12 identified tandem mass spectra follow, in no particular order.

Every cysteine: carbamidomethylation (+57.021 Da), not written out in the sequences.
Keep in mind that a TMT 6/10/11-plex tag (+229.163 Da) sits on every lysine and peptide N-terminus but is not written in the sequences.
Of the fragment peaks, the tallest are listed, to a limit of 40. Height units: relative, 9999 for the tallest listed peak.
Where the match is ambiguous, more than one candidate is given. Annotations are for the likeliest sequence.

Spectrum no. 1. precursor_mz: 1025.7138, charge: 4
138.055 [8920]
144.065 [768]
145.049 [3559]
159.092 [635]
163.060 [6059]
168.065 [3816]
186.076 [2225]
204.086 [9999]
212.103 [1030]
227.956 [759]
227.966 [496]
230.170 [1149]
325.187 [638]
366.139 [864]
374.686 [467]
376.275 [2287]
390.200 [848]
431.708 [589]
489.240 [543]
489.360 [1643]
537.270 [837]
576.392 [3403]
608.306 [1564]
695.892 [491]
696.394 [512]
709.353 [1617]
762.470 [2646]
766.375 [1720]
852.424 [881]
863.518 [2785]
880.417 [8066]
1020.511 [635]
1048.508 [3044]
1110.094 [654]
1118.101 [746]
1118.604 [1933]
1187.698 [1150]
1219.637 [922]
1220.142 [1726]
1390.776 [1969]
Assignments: y1 +K at 376.275; y2 +L at 489.360; y3 +S at 576.392; y4 +W at 762.470; y5 +T at 863.518; y8 +PNI at 1187.698; b1 +C at 390.200; b2 +F at 537.270; b3 +A at 608.306; b4 +T at 709.353; b5 +G at 766.375; b6 +N at 880.417; b8 +PA at 1048.508; a6 at 852.424; a8 at 1020.511; HexNAc fragment at 138.055; HexNAc fragment at 144.065; HexNAc-2H2O at 168.065; HexNAc-H2O at 186.076; HexNAc at 204.086; HexHexNAc at 366.139; Y0^2+ at 1118.101; Y1^2+ at 1219.637; int(NP) at 212.103; int(PNI) at 325.187; immonium W at 159.092; tag ion at 230.170; Y0^2+ M+1 at 1118.604; Y1^2+ M+1 at 1220.142
Top candidate: CFATGNPAPN(+1864.63)ITWSLK - 0.90
Calculated monoisotopic mass: 4098.8265 Da | Precursor error: -0.1 ppm | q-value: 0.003 | Observed mass: 4098.826 Da

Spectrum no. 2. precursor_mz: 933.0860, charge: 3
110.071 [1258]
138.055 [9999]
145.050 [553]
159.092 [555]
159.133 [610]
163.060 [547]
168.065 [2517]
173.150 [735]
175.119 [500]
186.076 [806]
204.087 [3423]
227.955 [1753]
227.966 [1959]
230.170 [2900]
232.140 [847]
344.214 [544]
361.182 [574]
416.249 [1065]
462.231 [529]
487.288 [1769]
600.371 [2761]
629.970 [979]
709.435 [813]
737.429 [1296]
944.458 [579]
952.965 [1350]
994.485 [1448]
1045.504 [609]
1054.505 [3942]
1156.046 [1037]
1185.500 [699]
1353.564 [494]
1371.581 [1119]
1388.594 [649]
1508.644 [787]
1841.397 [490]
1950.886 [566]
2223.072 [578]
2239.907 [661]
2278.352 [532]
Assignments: y1 +R at 175.119; y2 +G at 232.140; y3 +E at 361.182; y4 +T at 462.231; b1 +W at 416.249; b2 +A at 487.288; b3 +L at 600.371; b4 +H at 737.429; a4 at 709.435; HexNAc fragment at 138.055; HexNAc-2H2O at 168.065; HexNAc-H2O at 186.076; HexNAc at 204.087; Y0^2+ at 952.965; Y1^2+ at 1054.505; Y2^2+ at 1156.046; immonium H at 110.071; immonium W at 159.092; tag ion at 230.170
Top candidate: WALHWNYN(+892.32)ETEGR - 0.90
Calculated monoisotopic mass: 2796.2341 Da | Precursor error: +0.8 ppm | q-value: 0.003 | Observed mass: 2796.236 Da

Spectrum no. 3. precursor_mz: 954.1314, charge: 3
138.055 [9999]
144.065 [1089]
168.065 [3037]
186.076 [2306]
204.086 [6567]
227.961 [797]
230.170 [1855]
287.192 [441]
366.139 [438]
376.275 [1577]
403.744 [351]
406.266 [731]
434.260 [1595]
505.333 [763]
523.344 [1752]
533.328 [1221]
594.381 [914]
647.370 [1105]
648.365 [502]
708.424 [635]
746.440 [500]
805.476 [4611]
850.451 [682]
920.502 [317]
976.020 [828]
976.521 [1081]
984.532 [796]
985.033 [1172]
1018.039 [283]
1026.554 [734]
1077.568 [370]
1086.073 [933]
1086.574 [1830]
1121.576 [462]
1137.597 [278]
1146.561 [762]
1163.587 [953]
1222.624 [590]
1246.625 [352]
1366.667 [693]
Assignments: y1 +K at 376.275; y2 +F at 523.344; y3 +A at 594.381; y4 +N at 708.424; y5 +P at 805.476; y6 +D at 920.502; y8 +SN at 1121.576; y9 +T at 1222.624; b1 +G at 287.192; b2 +F at 434.260; b3 +V at 533.328; b4 +N at 647.370; b5 +V at 746.440; b9 at 1163.587; b9-17 at 1146.561; a2 at 406.266; a3 at 505.333; HexNAc fragment at 138.055; HexNAc fragment at 144.065; HexNAc-2H2O at 168.065; HexNAc-H2O at 186.076; HexNAc at 204.086; HexHexNAc at 366.139; Y0^2+ at 984.532; Y1^2+ at 1086.073; tag ion at 230.170; Y0^2+ M+1 at 985.033; Y1^2+ M+1 at 1086.574
Top candidate: GFVN(+892.32)VTSNDPNAFK - 0.90
Calculated monoisotopic mass: 2859.3690 Da | Precursor error: +1.2 ppm | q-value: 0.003 | Observed mass: 2859.372 Da

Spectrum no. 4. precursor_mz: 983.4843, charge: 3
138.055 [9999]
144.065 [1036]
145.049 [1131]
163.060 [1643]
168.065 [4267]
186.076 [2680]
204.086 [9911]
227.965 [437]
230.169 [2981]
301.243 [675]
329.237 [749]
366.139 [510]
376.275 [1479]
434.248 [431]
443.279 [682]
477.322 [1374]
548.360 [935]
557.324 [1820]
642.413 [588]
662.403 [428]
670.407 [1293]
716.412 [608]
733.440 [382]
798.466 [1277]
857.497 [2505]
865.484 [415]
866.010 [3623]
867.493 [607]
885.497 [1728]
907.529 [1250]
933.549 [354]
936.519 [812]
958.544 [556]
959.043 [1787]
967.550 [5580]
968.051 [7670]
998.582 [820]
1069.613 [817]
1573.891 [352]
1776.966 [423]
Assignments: y1 +K at 376.275; y2 +T at 477.322; y3 +A at 548.360; y4 +N at 662.403; y5 +A at 733.440; y7 +SI at 933.549; b1 +V at 329.237; b2 +N at 443.279; b3 +N at 557.324; b4 +L at 670.407; b5 +Q at 798.466; b6 +S at 885.497; b7 +I at 998.582; b8 +A at 1069.613; y5-17 at 716.412; b6-18 at 867.493; a1 at 301.243; a4 at 642.413; a6 at 857.497; HexNAc fragment at 138.055; HexNAc fragment at 144.065; HexNAc-2H2O at 168.065; HexNAc-H2O at 186.076; HexNAc at 204.086; HexHexNAc at 366.139; Y0^2+ at 866.010; Y1^2+ at 967.550; tag ion at 230.169; Y1^2+ M+1 at 968.051
Top candidate: VNNLQSIAN(+1216.42)ATK selected as M+1 - 0.90
Calculated monoisotopic mass: 2946.4321 Da | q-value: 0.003 | Observed mass: 2947.431 Da (M+1 peak)

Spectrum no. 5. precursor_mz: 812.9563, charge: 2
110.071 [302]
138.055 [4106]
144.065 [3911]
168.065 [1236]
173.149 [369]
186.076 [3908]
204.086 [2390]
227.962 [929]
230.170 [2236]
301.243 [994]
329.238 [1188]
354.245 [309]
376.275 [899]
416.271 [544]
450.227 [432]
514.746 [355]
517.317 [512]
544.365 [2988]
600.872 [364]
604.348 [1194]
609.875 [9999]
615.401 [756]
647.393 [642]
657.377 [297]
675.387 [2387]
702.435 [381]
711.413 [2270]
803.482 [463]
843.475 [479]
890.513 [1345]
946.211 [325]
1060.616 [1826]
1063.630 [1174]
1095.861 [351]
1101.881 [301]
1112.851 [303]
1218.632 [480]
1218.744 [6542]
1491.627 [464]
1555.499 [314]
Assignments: y1 +K at 376.275; y3 +PA at 544.365; y4 +A at 615.401; y5 +S at 702.435; y6 +T at 803.482; y7 +S at 890.513; b1 +V at 329.238; b2 +S at 416.271; b3 +T at 517.317; b4 +S at 604.348; b5 +A at 675.387; b7 +PA at 843.475; b5-18 at 657.377; a1 at 301.243; a5 at 647.393; HexNAc fragment at 138.055; HexNAc fragment at 144.065; HexNAc-2H2O at 168.065; HexNAc-H2O at 186.076; HexNAc at 204.086; Y0^2+ at 609.875; Y1^2+ at 711.413; Y0 at 1218.744; tag ion at 230.170
Top candidate: VSTSAPAK, carrying O-linked sugar of composition HexNAc2 (+406.159 Da) at an undetermined site - 0.90
Observed mass: 1623.898 Da

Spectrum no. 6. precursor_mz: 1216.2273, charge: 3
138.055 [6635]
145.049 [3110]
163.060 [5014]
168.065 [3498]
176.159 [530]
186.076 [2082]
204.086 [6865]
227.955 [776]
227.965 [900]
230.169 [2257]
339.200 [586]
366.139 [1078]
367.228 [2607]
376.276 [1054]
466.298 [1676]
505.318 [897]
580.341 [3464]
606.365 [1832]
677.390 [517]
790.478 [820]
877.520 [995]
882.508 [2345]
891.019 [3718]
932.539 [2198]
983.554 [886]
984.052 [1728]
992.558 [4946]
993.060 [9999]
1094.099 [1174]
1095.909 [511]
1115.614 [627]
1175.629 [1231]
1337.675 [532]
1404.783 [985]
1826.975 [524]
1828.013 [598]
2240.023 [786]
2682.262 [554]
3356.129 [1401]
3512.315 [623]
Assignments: y1 +K at 376.276; y2 +E at 505.318; y3 +T at 606.365; y6 +GTI at 877.520; b1 +H at 367.228; b2 +V at 466.298; b3 +N at 580.341; b4 +P at 677.390; b4^2+ at 339.200; b5 +I at 790.478; HexNAc fragment at 138.055; HexNAc-2H2O at 168.065; HexNAc-H2O at 186.076; HexNAc at 204.086; HexHexNAc at 366.139; Y0^2+ at 891.019; Y1^2+ at 992.558; Y2^2+ at 1094.099; tag ion at 230.169; Y1^2+ M+1 at 993.060
Top candidate: HVNPIN(+1864.63)GTITEK selected as M+1 - 0.90
Calculated monoisotopic mass: 3644.6590 Da | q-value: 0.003 | Observed mass: 3645.660 Da (M+1 peak)

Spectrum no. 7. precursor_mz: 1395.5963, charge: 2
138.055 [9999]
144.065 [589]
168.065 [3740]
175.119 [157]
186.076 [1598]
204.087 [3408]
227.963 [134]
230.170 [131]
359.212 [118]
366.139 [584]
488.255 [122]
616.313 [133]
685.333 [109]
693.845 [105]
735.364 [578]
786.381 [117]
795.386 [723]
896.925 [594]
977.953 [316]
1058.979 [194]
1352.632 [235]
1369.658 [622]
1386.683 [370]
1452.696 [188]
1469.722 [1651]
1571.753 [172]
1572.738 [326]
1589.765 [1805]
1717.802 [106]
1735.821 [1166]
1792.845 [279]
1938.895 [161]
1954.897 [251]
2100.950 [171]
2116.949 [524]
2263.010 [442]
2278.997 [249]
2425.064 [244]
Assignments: y1 +R at 175.119; b1 +E at 359.212; b2 +E at 488.255; b3 +Q at 616.313; HexNAc fragment at 138.055; HexNAc fragment at 144.065; HexNAc-2H2O at 168.065; HexNAc-H2O at 186.076; HexNAc at 204.087; HexHexNAc at 366.139; Y0^2+ at 693.845; Y1^2+ at 795.386; Y2^2+ at 896.925; Y3^2+ at 977.953; Y4^2+ at 1058.979; Y0 at 1386.683; Y1 at 1589.765; Y1+Fuc at 1735.821; Y2 at 1792.845; Y2+Fuc at 1938.895; Y3 at 1954.897; Y4 at 2116.949; Y5 at 2278.997; tag ion at 230.170
Top candidate: EEQFN(+1403.51)STFR - 0.90
Calculated monoisotopic mass: 2789.1852 Da | Precursor error: -2.5 ppm | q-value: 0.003 | Observed mass: 2789.178 Da

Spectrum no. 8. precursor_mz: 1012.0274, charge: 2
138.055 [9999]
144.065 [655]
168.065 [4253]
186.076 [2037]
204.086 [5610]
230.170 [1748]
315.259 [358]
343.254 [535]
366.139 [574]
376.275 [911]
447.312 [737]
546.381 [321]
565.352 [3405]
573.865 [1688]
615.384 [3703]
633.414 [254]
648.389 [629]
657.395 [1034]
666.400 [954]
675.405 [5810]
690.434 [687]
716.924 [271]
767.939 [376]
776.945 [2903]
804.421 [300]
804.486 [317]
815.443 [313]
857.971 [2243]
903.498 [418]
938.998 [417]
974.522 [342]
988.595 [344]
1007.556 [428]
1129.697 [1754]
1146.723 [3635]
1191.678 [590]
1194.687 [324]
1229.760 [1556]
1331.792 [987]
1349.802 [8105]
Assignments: y1 +K at 376.275; y2 +A at 447.312; y3 +V at 546.381; y4 +S at 633.414; y5 +G at 690.434; b1 +L at 343.254; a1 at 315.259; HexNAc fragment at 138.055; HexNAc fragment at 144.065; HexNAc-2H2O at 168.065; HexNAc-H2O at 186.076; HexNAc at 204.086; HexHexNAc at 366.139; Y0^2+ at 573.865; Y1^2+ at 675.405; Y2^2+ at 776.945; Y3^2+ at 857.971; Y4^2+ at 938.998; Y0 at 1146.723; Y1 at 1349.802; tag ion at 230.170
Top candidate: LN(+876.32)GSVAK - 0.90
Calculated monoisotopic mass: 2022.0397 Da | Precursor error: +0.3 ppm | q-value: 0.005 | Observed mass: 2022.040 Da

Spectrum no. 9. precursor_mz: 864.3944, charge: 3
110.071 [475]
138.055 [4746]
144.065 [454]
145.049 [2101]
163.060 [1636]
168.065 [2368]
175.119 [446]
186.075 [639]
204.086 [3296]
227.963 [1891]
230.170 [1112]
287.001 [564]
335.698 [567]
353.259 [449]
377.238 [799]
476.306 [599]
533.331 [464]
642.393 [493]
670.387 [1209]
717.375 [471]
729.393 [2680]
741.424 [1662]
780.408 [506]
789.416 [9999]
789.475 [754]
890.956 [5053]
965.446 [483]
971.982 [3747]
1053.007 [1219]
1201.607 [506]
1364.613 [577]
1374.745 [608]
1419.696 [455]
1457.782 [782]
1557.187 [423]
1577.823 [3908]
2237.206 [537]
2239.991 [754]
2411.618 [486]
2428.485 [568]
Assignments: y1 +R at 175.119; b1 +F at 377.238; b2 +V at 476.306; b3 +G at 533.331; b4 +H at 670.387; b4^2+ at 335.698; b5 +A at 741.424; a4 at 642.393; HexNAc fragment at 138.055; HexNAc fragment at 144.065; HexNAc-2H2O at 168.065; HexNAc-H2O at 186.075; HexNAc at 204.086; Y1^2+ at 789.416; Y2^2+ at 890.956; Y3^2+ at 971.982; Y4^2+ at 1053.007; Y0 at 1374.745; Y1 at 1577.823; immonium H at 110.071; tag ion at 230.170
Top candidate: FVGHAPN(+1216.42)FTR - 0.90
Calculated monoisotopic mass: 2590.1636 Da | Precursor error: -0.8 ppm | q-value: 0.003 | Observed mass: 2590.161 Da

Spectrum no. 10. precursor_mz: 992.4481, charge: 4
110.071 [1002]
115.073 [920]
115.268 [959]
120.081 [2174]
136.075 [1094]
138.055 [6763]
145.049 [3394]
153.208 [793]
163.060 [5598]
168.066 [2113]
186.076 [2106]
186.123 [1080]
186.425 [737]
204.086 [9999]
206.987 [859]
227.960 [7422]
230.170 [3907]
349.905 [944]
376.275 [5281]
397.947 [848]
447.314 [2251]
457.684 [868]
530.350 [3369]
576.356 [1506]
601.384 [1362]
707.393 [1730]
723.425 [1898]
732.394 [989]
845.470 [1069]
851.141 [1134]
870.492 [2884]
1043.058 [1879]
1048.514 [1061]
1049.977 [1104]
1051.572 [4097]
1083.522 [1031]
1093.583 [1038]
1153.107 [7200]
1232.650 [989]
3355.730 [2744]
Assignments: y1 +K at 376.275; y2 +A at 447.314; y3 +E at 576.356; y4 +F at 723.425; y5 +F at 870.492; b4 at 732.394; b5 +L at 845.470; b9 at 1232.650; HexNAc fragment at 138.055; HexNAc-2H2O at 168.066; HexNAc-H2O at 186.076; HexNAc at 204.086; Y0^2+ at 1051.572; Y1^2+ at 1153.107; immonium F at 120.081; tag ion at 230.170
Top candidate: TQLCLN(+1864.63)TTAFFEAK - 0.90
Calculated monoisotopic mass: 3965.7625 Da | Precursor error: +0.2 ppm | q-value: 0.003 | Observed mass: 3965.763 Da

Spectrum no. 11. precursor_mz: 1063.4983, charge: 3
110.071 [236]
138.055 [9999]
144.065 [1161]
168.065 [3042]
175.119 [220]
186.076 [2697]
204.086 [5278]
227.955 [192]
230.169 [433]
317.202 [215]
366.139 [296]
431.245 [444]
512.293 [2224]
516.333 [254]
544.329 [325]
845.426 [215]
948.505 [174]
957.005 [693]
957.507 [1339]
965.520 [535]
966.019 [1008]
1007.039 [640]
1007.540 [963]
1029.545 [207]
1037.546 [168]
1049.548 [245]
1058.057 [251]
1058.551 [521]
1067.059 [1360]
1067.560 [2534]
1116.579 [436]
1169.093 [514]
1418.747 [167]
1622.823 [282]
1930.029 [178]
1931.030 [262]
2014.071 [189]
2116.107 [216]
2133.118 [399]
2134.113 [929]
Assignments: y1 +R at 175.119; y4 +HLS at 512.293; y7 +AFD at 845.426; y9 +AL at 1029.545; y10 +S at 1116.579; b1 +S at 317.202; b2 +N at 431.245; b3 +L at 544.329; b12 at 1418.747; a3 at 516.333; HexNAc fragment at 138.055; HexNAc fragment at 144.065; HexNAc-2H2O at 168.065; HexNAc-H2O at 186.076; HexNAc at 204.086; HexHexNAc at 366.139; Y0^2+ at 965.520; Y1^2+ at 1067.059; Y0 at 1930.029; Y1 at 2133.118; immonium H at 110.071; tag ion at 230.169; Y0^2+ M+1 at 966.019; Y1^2+ M+1 at 1067.560; Y0 M+1 at 1931.030; Y1 M+1 at 2134.113
Top candidate: SNLGN(+1257.45)VSALAFDHLSR selected as M+1 - 0.90
Calculated monoisotopic mass: 3186.4765 Da | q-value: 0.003 | Observed mass: 3187.473 Da (M+1 peak)

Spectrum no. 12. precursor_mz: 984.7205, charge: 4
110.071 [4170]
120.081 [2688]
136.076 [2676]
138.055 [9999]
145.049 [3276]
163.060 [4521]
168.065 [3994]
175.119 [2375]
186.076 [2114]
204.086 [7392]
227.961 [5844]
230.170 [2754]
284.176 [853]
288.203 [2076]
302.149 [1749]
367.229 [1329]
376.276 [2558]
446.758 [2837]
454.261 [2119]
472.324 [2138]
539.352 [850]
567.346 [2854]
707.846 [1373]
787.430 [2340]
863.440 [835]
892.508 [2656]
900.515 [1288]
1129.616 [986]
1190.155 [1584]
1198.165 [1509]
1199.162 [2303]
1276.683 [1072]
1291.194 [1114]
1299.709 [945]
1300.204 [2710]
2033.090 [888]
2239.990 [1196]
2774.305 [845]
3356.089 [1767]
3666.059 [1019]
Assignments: y1 +R at 175.119; y2 +L at 288.203; y4 +AL at 472.324; y7 +AED at 787.430; y8 +L at 900.515; y10 +TQ at 1129.616; y11 +F at 1276.683; b1 +H at 367.229; b2 +S at 454.261; b3 +L at 567.346; b3^2+ at 284.176; b6 +PID at 892.508; b6^2+ at 446.758; a3 at 539.352; HexNAc fragment at 138.055; HexNAc-2H2O at 168.065; HexNAc-H2O at 186.076; HexNAc at 204.086; Y0^2+ at 1198.165; Y1^2+ at 1299.709; immonium H at 110.071; immonium F at 120.081; tag ion at 230.170; Y1^2+ M+1 at 1300.204
Top candidate: HSLPIDLN(+1540.53)FTQLAEDALLR - 0.90
Calculated monoisotopic mass: 3934.8395 Da | Precursor error: +3.4 ppm | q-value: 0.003 | Observed mass: 3934.853 Da

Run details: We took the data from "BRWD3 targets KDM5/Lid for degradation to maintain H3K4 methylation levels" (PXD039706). Species sampled: Drosophila melanogaster. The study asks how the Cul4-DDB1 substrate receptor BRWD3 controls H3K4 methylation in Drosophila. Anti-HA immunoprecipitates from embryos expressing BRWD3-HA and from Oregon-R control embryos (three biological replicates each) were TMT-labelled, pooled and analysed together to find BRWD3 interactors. Conditions of this sample: material: embryos; time: 18-24 h after egg laying; extract: anti-HA immunoprecipitation; mixed conditions: BRWD3-HA IP and Oregon-R control IP, 3 replicates each. Protein digestion was performed with trypsin. Peptides were fragmented with HCD and the spectra were recorded on Orbitrap Fusion.